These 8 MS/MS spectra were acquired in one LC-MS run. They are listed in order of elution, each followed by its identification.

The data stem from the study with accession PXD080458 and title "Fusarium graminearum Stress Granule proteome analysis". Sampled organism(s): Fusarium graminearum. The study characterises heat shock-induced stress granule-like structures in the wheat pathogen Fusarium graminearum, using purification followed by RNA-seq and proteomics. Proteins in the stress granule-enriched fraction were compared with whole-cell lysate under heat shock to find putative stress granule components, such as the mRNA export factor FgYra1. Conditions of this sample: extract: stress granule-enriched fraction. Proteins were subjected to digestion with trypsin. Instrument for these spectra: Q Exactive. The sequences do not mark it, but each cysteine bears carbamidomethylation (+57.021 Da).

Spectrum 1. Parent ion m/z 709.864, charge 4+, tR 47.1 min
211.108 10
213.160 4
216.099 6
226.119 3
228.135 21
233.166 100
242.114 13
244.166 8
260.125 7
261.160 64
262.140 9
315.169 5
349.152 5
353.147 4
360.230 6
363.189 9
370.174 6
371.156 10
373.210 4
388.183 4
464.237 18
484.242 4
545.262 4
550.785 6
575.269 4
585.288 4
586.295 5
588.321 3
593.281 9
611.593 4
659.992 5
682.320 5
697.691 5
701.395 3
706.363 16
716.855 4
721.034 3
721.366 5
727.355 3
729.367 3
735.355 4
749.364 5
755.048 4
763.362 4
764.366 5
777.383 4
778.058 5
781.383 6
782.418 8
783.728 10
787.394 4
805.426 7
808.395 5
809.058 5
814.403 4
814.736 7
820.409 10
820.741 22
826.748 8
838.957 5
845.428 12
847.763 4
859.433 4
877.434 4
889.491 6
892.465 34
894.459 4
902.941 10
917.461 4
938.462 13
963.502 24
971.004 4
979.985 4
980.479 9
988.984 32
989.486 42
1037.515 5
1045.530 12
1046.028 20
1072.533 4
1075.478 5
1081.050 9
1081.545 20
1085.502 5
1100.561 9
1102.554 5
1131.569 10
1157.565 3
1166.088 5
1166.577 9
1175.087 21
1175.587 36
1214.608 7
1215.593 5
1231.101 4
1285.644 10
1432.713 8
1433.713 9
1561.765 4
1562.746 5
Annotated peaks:
y(2)	262.140
y(3)	363.189
y(4)	464.237
y(5)	593.281
y(6)	706.363
y(7)	805.426
y(8)	892.465
y(9)	963.502
y(10)	1100.561
y(10)^2	550.785
y(11)	1214.608
y(12)	1285.644
y(13)	1432.713
y(13)^2	716.855
y(14)	1561.765
y(14)^2	781.383
y(15)^2	845.428
y(16)^2	902.941
y(17)^2	938.462
y(18)^2	988.984
y(19)^2	1045.530
y(20)^2	1081.050
y(20)^3	721.034
y(21)^2	1131.569
y(22)^2	1175.087
y(22)^3	783.728
y(24)^3	859.433
b(2)	261.160
b(3)	360.230
y(5)-H2O	575.269
y(18)-H2O^2	979.985
y(18)-NH3^2	980.479
y(20)-NH3^2	1072.533
y(22)-H2O^2	1166.088
y(22)-NH3^2	1166.577
a(2)	233.166
internal LV	213.160
internal QS	216.099
internal VQ	228.135
internal STA-H2O	242.114
internal STA	260.125
internal VQS	315.169
internal STAI	373.210
internal QSTA	388.183
y(20)^3+i	721.366
y(18)^2+i	989.486
y(19)^2+i	1046.028
y(20)^2+i	1081.545
y(22)^2+i	1175.587
y(13)+i	1433.713
Peptide call: FLVQSTAITADKEFANHASVLETTDK
Posterior probability: 99%
Calculated mass: 2835.4291 Da
Bond coverage: 23 of 25

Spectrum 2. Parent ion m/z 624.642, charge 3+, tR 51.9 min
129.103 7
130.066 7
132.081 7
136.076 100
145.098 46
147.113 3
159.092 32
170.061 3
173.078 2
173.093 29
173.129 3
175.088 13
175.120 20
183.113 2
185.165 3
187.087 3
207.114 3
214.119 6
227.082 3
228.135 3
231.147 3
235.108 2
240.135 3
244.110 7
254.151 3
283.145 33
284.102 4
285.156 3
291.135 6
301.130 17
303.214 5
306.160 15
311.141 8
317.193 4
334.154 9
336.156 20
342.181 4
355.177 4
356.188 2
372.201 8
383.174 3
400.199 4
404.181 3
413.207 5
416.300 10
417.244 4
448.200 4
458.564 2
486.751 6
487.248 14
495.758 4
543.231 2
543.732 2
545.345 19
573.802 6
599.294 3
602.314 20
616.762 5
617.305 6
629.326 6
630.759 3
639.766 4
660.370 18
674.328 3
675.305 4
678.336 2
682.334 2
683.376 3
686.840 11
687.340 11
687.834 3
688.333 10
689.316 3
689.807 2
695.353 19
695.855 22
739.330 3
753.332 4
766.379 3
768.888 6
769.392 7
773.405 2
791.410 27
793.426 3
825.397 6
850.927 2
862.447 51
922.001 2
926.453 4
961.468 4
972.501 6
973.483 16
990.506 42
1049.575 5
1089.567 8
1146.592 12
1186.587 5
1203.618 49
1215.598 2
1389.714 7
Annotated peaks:
y(1)	175.120
y(2)	303.214
y(3)	416.300
y(4)	545.345
y(5)	660.370
y(6)	791.410
y(7)	862.447
y(8)	990.506
y(8)^2	495.758
y(9)	1089.567
y(10)	1146.592
y(10)^2	573.802
y(11)	1203.618
y(11)^2	602.314
y(12)^2	695.353
y(13)^2	768.888
b(2)	173.093
b(3)	336.156
y(6)-H2O	773.405
y(8)-H2O	972.501
y(8)-NH3	973.483
y(8)-H2O^2	486.751
y(8)-NH3^2	487.248
y(11)-NH3	1186.587
y(12)-NH3^2	686.840
a(2)	145.098
internal AY-CO	207.114
internal GGV	214.119
internal VQ	228.135
internal AY	235.108
internal WG	244.110
internal YF-CO	283.145
internal GVQ	285.156
internal WGG	301.130
internal FW-CO	306.160
internal YF	311.141
internal FW	334.154
internal GGVQ	342.181
internal WGGV	400.199
internal FWGG	448.200
Y immonium	136.076
W immonium	159.092
y(12)-NH3^2+i	687.340
y(12)^2+i	695.855
y(13)^2+i	769.392
Peptide call: TAYFWGGVQAMDELKR
Posterior probability: 99%
Calculated mass: 1870.9036 Da
Bond coverage: 14 of 15
Protein: Serine-threonine kinase receptor-associated protein (FUG_LOCUS220957, A0A2H3G5K8)

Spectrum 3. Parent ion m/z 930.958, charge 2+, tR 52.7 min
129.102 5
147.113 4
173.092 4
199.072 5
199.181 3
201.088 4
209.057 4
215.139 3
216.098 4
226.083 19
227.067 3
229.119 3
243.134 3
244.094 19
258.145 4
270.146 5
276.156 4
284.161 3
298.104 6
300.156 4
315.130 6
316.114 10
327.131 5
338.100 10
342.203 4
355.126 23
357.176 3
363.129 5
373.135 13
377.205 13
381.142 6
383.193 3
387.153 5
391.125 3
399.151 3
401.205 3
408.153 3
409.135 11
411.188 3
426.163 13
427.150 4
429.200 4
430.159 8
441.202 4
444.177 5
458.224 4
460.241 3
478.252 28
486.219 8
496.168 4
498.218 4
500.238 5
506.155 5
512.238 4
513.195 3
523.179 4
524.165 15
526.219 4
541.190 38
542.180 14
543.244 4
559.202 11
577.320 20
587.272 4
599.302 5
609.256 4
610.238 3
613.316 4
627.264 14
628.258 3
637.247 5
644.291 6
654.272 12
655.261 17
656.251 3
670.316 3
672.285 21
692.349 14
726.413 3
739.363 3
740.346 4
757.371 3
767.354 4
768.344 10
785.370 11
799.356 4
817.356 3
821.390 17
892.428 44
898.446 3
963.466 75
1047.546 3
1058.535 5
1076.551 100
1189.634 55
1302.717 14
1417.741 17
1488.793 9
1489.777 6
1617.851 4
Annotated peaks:
y(1)	147.113
y(2)	276.156
y(3)	377.205
y(4)	478.252
y(5)	577.320
y(6)	692.349
y(7)	821.390
y(8)	892.428
y(9)	963.466
y(10)	1076.551
y(11)	1189.634
y(12)	1302.717
y(13)	1417.741
y(14)	1488.793
b(2)	244.094
b(3)	373.135
b(4)	444.177
b(5)	559.202
b(6)	672.285
b(7)	785.370
b(8)	898.446
y(1)-H2O	129.102
y(2)-H2O	258.145
y(4)-H2O	460.241
y(10)-H2O	1058.535
b(2)-H2O	226.083
b(2)-NH3	227.067
b(3)-H2O	355.126
b(4)-H2O	426.163
b(4)-NH3	427.150
b(5)-H2O	541.190
b(5)-NH3	542.180
b(6)-H2O	654.272
b(6)-NH3	655.261
b(7)-H2O	767.354
b(7)-NH3	768.344
a(2)	216.098
a(6)	644.291
a(7)	757.371
internal EA-CO	173.092
internal EA	201.088
internal DL	229.119
internal EAD-H2O	298.104
internal ADL	300.156
internal NEA	315.130
internal EAD	316.114
internal DLI	342.203
internal AAED	387.153
internal EADL	429.200
internal NEAD	430.159
Peptide call: ENEADLIIAAEDVTTEK
Posterior probability: 99%
Calculated mass: 1859.9000 Da
Bond coverage: 15 of 16
Protein: 3,4-dihydroxy-2-butanone 4-phosphate synthase (FUG_LOCUS693, A0A2H3FLK9)

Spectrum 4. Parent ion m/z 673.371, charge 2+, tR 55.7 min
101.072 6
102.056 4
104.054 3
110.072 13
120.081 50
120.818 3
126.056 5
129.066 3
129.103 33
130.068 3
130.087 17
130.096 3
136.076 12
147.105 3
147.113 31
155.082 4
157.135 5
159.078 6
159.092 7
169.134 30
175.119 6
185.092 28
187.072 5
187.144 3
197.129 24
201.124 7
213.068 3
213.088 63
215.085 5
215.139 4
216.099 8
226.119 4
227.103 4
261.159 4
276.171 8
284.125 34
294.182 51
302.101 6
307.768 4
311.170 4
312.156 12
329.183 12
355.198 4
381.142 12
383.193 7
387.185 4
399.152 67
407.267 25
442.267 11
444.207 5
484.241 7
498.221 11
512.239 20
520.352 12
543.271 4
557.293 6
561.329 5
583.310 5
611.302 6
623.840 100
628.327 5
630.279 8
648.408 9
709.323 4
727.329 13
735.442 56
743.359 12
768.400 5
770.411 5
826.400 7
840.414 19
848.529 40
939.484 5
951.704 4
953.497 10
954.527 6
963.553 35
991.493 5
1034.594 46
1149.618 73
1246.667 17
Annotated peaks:
y(1)	147.113
y(2)	294.182
y(3)	407.267
y(4)	520.352
y(5)	648.408
y(6)	735.442
y(7)	848.529
y(8)	963.553
y(9)	1034.594
y(10)	1149.618
y(11)	1246.667
y(11)^2	623.840
b(2)	197.129
b(3)	312.156
b(4)	383.193
b(5)	498.221
b(6)	611.302
b(8)	826.400
b(9)	939.484
y(1)-H2O	129.103
y(1)-NH3	130.087
y(2)-H2O	276.171
a(2)	169.134
a(4)	355.198
a(6)	583.310
internal DA-CO	159.078
internal PD-CO	185.092
internal DA	187.072
internal IS	201.124
internal PD	213.088
internal SQ	216.099
internal LF	261.159
internal PDA	284.125
internal DAD	302.101
internal ISQ-H2O	311.170
internal ISQ	329.183
internal PDAD	399.152
internal ISQI	442.267
internal DISQ	444.207
internal PDADI	512.239
Q immonium	101.072
F immonium	120.081
Peptide call: VPDADISQILFK
Posterior probability: 99%
Calculated mass: 1344.7289 Da
Bond coverage: 11 of 11
Protein: Enoyl reductase (ER) domain-containing protein (FUG_LOCUS35177, A0A2H3G0Z9)

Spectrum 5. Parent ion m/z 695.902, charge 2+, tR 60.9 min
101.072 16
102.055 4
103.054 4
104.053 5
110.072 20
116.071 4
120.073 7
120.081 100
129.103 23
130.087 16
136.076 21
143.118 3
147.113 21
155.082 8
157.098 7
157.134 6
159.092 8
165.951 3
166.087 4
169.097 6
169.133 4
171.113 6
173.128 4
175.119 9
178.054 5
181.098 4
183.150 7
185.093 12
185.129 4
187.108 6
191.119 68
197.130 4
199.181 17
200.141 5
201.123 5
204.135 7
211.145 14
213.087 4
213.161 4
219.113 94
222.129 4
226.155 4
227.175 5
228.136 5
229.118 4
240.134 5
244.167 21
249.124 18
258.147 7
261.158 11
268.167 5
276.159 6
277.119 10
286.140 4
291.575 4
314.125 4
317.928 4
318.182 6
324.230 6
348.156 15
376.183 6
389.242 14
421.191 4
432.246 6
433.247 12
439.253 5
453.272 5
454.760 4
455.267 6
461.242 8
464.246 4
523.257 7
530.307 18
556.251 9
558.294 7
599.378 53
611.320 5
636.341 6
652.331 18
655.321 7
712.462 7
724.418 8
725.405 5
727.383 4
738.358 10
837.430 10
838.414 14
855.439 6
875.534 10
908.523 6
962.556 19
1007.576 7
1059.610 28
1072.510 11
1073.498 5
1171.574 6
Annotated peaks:
y(1)	147.113
y(2)	276.159
y(3)	389.242
y(5)	599.378
y(6)	712.462
y(7)	875.534
y(8)	962.556
y(9)	1059.610
y(9)^2	530.307
b(2)	219.113
y(1)-H2O	129.103
y(1)-NH3	130.087
y(2)-H2O	258.147
a(2)	191.119
internal PS-CO	157.098
internal LP-CO	183.150
internal PS	185.093
internal II-CO	199.181
internal LP	211.145
internal II	227.175
internal IPI	324.230
internal PSY	348.156
internal PIIE	453.272
internal LPSY	461.242
internal PSYIP	558.294
E immonium	102.055
F immonium	120.081
Y immonium	136.076
Peptide call: AFLPSYIPIIEK
Posterior probability: 99%
Calculated mass: 1389.7908 Da
Bond coverage: 9 of 11

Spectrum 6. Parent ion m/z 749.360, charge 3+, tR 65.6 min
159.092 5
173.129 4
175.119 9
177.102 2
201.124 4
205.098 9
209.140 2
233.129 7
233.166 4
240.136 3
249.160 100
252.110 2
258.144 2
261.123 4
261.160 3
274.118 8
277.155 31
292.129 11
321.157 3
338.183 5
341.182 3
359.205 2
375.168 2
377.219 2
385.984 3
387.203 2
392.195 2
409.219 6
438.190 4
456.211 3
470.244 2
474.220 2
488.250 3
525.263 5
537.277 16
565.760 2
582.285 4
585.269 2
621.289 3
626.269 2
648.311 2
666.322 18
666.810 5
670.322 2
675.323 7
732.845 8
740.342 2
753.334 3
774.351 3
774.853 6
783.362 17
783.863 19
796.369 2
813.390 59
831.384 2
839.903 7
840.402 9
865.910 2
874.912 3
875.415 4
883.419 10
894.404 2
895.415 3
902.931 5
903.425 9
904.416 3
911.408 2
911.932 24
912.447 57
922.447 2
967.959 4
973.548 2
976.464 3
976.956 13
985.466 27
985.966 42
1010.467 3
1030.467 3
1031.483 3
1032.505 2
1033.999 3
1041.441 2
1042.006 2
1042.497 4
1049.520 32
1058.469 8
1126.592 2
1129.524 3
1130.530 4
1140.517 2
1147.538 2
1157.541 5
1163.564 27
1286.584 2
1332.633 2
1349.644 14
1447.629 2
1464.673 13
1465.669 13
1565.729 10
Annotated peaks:
y(1)	175.119
y(2)	338.183
y(3)	409.219
y(4)	537.277
y(5)	666.322
y(6)	813.390
y(8)	1049.520
y(8)^2	525.263
y(9)	1163.564
y(9)^2	582.285
y(10)	1349.644
y(10)^2	675.323
y(11)	1464.673
y(11)^2	732.845
y(12)	1565.729
y(12)^2	783.362
y(13)^2	839.903
y(14)^2	883.419
y(15)^2	911.932
y(16)^2	985.466
y(17)^2	1042.006
b(2)	277.155
y(2)-NH3	321.157
y(3)-NH3	392.195
y(5)-H2O	648.311
y(6)-NH3	796.369
y(10)-NH3^2	666.810
y(11)-NH3	1447.629
y(12)-H2O^2	774.351
y(12)-NH3^2	774.853
y(13)-NH3^2	831.384
y(14)-NH3^2	874.912
y(15)-H2O^2	902.931
y(15)-NH3^2	903.425
y(16)-H2O^2	976.464
y(16)-NH3^2	976.956
a(2)	249.160
internal SL-CO	173.129
internal FG-CO	177.102
internal SL	201.124
internal FG	205.098
internal LF-CO	233.166
internal GSL-H2O	240.136
internal NH	252.110
internal GSL	258.144
internal LF	261.160
internal FGS-H2O	274.118
internal FGS	292.129
internal WNH	438.190
W immonium	159.092
y(12)^2+i	783.863
y(13)^2+i	840.402
y(14)-NH3^2+i	875.415
y(16)^2+i	985.966
y(11)+i	1465.669
Peptide call: YLFGSLTDWNHVFEQAYR
Posterior probability: 99%
Calculated mass: 2245.0593 Da
Bond coverage: 16 of 17
Protein: Uncharacterized protein (MDCFG202_LOCUS228541, A0A4V6J8F3)

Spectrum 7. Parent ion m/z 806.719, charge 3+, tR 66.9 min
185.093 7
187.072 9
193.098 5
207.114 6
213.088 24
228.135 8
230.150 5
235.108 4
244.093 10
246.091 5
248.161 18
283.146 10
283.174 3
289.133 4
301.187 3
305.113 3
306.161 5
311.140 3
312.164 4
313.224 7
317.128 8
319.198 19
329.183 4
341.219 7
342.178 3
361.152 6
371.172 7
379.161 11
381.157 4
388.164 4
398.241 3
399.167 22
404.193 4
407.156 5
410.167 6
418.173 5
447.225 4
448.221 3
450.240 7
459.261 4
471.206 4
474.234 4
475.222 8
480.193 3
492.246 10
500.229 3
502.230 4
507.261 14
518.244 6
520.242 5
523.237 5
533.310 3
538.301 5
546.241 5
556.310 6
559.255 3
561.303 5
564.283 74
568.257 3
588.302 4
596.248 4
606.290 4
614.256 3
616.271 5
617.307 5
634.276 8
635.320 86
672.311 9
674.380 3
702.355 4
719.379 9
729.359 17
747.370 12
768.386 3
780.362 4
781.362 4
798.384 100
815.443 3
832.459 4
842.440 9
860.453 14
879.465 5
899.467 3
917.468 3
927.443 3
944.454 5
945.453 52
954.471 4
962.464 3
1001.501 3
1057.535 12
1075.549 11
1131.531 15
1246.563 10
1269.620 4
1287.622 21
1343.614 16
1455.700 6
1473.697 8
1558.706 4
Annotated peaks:
y(2)	248.161
y(3)	319.198
y(4)	450.240
y(5)	507.261
y(6)	564.283
y(7)	635.320
y(8)	798.384
y(9)	945.453
y(10)	1131.531
y(11)	1246.563
y(12)	1343.614
y(12)^2	672.311
y(15)	1558.706
b(2)	187.072
b(3)	244.093
b(4)	407.156
b(5)	520.242
b(8)	747.370
b(9)	860.453
b(10)	917.468
b(12)	1075.549
b(14)	1287.622
b(15)	1473.697
y(2)-H2O	230.150
y(3)-H2O	301.187
y(7)-H2O	617.307
y(8)-NH3	781.362
y(9)-H2O	927.443
b(5)-H2O	502.230
b(6)-H2O	559.255
b(7)-H2O	616.271
b(8)-H2O	729.359
b(9)-H2O	842.440
b(10)-H2O	899.467
b(12)-H2O	1057.535
b(14)-H2O	1269.620
b(15)-H2O	1455.700
a(4)	379.161
a(5)	492.246
a(8)	719.379
a(9)	832.459
internal PD-CO	185.093
internal YA-CO	207.114
internal PD	213.088
internal LGG	228.135
internal YA	235.108
internal GGM	246.091
internal FY-CO	283.146
internal FY	311.140
internal AGGM	317.128
internal IGGT	329.183
internal LGGL	341.219
internal GMAT	361.152
internal PDW	399.167
internal WFYA	568.257
Peptide call: GEGYLGGLIGGTPDWFYAGGMATK
Posterior probability: 99%
Calculated mass: 2417.1362 Da
Bond coverage: 18 of 23
Protein: 1-acylglycerone phosphate reductase (FUG_LOCUS580733, A0A4U9EJQ2)

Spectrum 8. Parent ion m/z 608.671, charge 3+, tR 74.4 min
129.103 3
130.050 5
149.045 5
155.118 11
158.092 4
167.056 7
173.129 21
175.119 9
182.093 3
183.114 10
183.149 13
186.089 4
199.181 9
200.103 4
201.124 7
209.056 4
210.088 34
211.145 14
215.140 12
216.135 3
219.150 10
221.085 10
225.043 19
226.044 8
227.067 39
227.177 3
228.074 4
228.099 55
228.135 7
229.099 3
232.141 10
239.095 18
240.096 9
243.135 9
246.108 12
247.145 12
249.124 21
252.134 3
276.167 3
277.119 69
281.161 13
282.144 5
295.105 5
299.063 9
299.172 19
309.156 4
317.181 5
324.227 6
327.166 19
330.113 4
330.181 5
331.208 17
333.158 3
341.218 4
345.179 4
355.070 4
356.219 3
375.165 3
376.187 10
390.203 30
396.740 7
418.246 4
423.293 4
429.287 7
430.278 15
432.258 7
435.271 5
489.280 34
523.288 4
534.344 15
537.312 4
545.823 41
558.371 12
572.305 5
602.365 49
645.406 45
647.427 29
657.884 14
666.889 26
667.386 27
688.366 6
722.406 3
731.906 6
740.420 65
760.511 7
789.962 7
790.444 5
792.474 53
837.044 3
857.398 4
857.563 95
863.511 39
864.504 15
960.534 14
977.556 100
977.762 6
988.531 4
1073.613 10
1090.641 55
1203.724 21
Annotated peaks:
y(1)	175.119
y(2)	232.141
y(3)	331.208
y(4)	430.278
y(5)	558.371
y(6)	645.406
y(7)	792.474
y(7)^2	396.740
y(8)	863.511
y(8)^2	432.258
y(9)	977.556
y(9)^2	489.280
y(10)	1090.641
y(10)^2	545.823
y(11)	1203.724
y(11)^2	602.365
y(12)^2	666.889
y(13)^2	740.420
y(14)^2	789.962
b(3)	246.108
b(4)	345.179
y(1)-NH3	158.092
y(9)-NH3	960.534
y(10)-NH3	1073.613
y(10)-NH3^2	537.312
y(12)-H2O^2	657.884
y(13)-NH3^2	731.906
b(3)-H2O	228.099
b(4)-H2O	327.166
a(4)	317.181
internal TV-CO	173.129
internal TV-H2O	183.114
internal NA	186.089
internal II-CO	199.181
internal TV	201.124
internal EI-CO	215.140
internal SK	216.135
internal VF-CO	219.150
internal II	227.177
internal IN	228.135
internal EI	243.135
internal VF	247.145
internal FE-CO	249.124
internal FE	277.119
internal INA	299.172
internal NAF	333.158
internal IIN	341.218
internal EII	356.219
internal VFE	376.187
internal FEI	390.203
y(12)^2+i	667.386
Peptide call: GSTVFEIINAFSKVVGR
Posterior probability: 99%
Calculated mass: 1822.9941 Da
Bond coverage: 14 of 16
Protein: UDP-glucose 4-epimerase (FUG_LOCUS18752, A0A4E9EA64)